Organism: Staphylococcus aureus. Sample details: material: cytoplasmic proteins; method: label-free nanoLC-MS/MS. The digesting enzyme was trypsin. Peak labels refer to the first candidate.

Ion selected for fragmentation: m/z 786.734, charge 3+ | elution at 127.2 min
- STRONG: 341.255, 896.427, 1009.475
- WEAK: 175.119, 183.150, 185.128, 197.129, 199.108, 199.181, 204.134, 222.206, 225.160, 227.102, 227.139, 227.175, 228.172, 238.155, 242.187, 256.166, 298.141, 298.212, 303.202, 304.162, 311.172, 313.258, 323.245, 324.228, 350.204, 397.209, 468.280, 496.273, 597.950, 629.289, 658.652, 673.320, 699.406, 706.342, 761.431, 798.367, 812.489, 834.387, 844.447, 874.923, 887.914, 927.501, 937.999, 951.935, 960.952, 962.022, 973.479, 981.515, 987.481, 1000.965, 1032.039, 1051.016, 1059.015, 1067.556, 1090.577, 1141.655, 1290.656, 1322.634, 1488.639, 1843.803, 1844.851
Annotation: 175.119 is y1, 304.162 is y2, 834.387 is y6, 798.367 is y12++, 896.427 is y14++, 960.952 is y15++, 1009.475 is y16++, 673.320 is y16+++, 1059.015 is y17++, 706.342 is y17+++, 242.187 is b2, 341.255 is b3, 887.914 is y14-NH3++, 951.935 is y15-H2O++, 1000.965 is y16-NH3++, 225.160 is b2-NH3, 323.245 is b3-H2O, 324.228 is b3-NH3, 313.258 is a3, 197.129 is int(VP), 199.108 is int(PE-CO), 227.102 is int(PE), 228.172 is int(KV), 311.172 is int(PVN)
Candidates, best first: {"LKVPEPVNQNIYEMNREER": "90%"}
PTMs: none; Molecular formula: C101H164N30O33S; Theoretical neutral mass: 2357.1798 Da; Explained intensity: 64%; Cleavages seen: 8 of 18; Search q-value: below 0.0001; Measured neutral mass: 2357.180 Da; Stretches of unproven order: L1-K2, P6-V7, N8-E13, M14-E17
Probable co-eluting peptide: ILATSGTANKLAEYDIPAEVVGK, charge 3, m/z 787.43; its peaks: 204.134 is y2, 227.175 is b2, 298.212 is b3, 303.202 is y3, 699.406 is y7, 812.489 is y8, 1090.577 is y10, 1141.655 is b12, 1290.656 is y12